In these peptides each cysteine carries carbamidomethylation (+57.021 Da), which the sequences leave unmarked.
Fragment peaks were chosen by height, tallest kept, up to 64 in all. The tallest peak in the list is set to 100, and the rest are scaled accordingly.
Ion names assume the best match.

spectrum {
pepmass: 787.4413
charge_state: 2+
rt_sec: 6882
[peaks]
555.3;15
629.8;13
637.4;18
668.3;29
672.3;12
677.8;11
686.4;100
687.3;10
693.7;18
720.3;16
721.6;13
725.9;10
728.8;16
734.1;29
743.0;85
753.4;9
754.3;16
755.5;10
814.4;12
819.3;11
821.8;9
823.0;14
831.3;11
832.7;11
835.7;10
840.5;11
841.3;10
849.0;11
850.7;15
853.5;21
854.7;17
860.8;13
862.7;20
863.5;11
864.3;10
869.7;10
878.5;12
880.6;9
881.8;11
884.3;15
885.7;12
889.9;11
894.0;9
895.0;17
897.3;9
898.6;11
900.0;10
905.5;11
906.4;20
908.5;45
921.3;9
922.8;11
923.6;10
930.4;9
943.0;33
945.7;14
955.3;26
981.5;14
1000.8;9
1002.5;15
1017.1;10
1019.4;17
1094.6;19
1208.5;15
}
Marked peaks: 906.4 y9 | 555.3 b5 | 668.3 b6 +L | 853.5 b9 +GGA | 981.5 b10 +Q | 1094.6 b11 +L | 1208.5 b12 +N | 686.4 b13^2 +Y | 743.0 b14^2 +L | 1002.5 y10-17
Peptide: DVRAILGGAQLNYLA
ID confidence: 99%
PTMs: none; Calculated mass: 1572.8624 Da; Bonds covered: 8 of 14; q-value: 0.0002; Source protein: IMP-specific 5'-nucleotidase 1 (isn1, O14349); Protein positions: 123-137; Organism: Schizosaccharomyces pombe; Precursor neutral mass: 1572.868 Da; Residues the ladder does not order: D1-I5, G7-A9

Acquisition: Organism of origin: Schizosaccharomyces pombe OY26. Conditions of this sample: strain: oy26; material: whole cell lysate; extract: in-gel digest with AspN. The proteins had been digested by Asp-N. MS instrument: LTQ Orbitrap Elite | fragmentation: CID. Fragments were measured at unit resolution, so match them within 0.5 m/z.